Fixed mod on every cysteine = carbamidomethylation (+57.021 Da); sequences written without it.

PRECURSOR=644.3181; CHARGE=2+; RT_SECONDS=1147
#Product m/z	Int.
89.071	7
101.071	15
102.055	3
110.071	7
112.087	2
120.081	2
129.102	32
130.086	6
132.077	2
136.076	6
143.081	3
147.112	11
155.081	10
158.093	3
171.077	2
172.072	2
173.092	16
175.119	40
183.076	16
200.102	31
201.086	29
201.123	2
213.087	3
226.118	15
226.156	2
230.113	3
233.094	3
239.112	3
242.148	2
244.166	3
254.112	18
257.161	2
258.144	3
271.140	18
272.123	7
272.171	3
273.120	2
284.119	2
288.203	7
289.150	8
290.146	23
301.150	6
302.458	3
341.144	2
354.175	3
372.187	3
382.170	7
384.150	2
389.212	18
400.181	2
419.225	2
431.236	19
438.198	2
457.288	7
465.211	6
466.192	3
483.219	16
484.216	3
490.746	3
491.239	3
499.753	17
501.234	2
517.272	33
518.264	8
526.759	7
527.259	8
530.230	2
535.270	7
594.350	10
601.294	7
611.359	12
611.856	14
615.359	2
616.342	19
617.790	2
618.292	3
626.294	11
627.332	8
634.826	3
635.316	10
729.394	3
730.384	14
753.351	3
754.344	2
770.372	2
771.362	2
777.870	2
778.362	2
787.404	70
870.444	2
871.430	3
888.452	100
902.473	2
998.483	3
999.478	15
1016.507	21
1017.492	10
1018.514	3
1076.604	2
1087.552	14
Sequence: EAAQTGNVQVDR [99%]
Elemental formula: C51H86N18O21
Bonds covered: 10 of 11
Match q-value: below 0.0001
Taxon: Nasonia vitripennis
Precursor neutral mass: 1286.622 Da
Annotation: y8 at 888.452, y7 at 787.404, y1 at 175.119, y4 at 517.272, int(AQ) at 200.102, b2 at 201.086, y2 at 290.146, y9 at 1016.507, y5 at 616.342, y3 at 389.212, b3-18 at 254.112, int(AAQ) at 271.140, y9-18^2 at 499.753, b2-18 at 183.076, b5-18 at 483.219, a2 at 173.092, y9-17 at 999.478, Imm-Q at 101.071, y10 at 1087.552, y6 at 730.384, parent-18^2 at 635.316, b4-18 at 382.170, b3 at 272.123, y10-18^2 at 535.270, int(AQT) at 301.150, y8-17 at 871.430, a1 at 102.055, b10 at 998.483, y1-17 at 158.093, b8-18 at 753.351, int(AA) at 143.081, y3-17 at 372.187, int(QT) at 230.113, b8 at 771.362, b4 at 400.181, y8-18 at 870.444, int(GN) at 172.072, y2-17 at 273.120, Imm-R-17 at 112.087, y7-17 at 770.372, b5 at 501.234

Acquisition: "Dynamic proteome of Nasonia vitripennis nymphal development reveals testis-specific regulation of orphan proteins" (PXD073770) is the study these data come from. The sample material stems from Nasonia vitripennis. The protease used was trypsin. The spectra were recorded on Q Exactive HF.